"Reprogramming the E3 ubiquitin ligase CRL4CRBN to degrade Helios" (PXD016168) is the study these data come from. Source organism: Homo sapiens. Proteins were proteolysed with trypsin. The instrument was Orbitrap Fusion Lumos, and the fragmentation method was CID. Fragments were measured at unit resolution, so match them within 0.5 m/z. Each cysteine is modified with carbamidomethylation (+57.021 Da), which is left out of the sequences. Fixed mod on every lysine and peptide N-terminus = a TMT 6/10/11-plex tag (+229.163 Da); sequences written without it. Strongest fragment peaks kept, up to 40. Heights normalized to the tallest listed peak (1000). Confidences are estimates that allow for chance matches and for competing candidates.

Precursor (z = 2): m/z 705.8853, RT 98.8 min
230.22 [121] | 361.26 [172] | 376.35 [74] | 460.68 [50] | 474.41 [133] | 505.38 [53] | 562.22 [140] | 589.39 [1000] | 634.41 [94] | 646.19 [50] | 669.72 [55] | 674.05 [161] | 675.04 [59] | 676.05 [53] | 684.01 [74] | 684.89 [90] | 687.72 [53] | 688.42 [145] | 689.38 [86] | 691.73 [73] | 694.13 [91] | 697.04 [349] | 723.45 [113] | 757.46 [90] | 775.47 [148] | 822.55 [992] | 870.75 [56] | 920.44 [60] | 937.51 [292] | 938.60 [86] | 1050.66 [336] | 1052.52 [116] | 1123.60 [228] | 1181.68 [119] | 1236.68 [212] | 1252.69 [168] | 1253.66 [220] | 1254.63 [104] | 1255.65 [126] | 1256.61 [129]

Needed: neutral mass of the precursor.
Subtract 1.00728 from the m/z and multiply the result by 2: 1409.756 Da.

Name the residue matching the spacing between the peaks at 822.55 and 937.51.
That is a gap of 114.96, so it matches aspartate (D) (residue mass 115.03).

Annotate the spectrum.
m/z 723.45: y6
m/z 822.55: y7
m/z 937.51: y8
m/z 1050.66: y9
m/z 361.26: b1
m/z 474.41: b2
m/z 589.39: b3
m/z 688.42: b4
m/z 775.47: b5
m/z 1052.52: b7
m/z 1123.60: b8
m/z 1236.68: b9
m/z 757.46: b5-18
m/z 697.04: precursor-18(2+)
m/z 689.38: b4 iso1

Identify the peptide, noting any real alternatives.
* MIDVSYNAIR | 0.99

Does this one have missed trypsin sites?
Zero missed sites.

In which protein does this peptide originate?
Protein transport protein Sec24C (SEC24C, P53992), residues 507 to 516.

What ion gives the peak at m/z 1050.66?
You are looking at y9 at m/z 1050.66, which corresponds to the last 9 residues (IDVSYNAIR), charge 1+.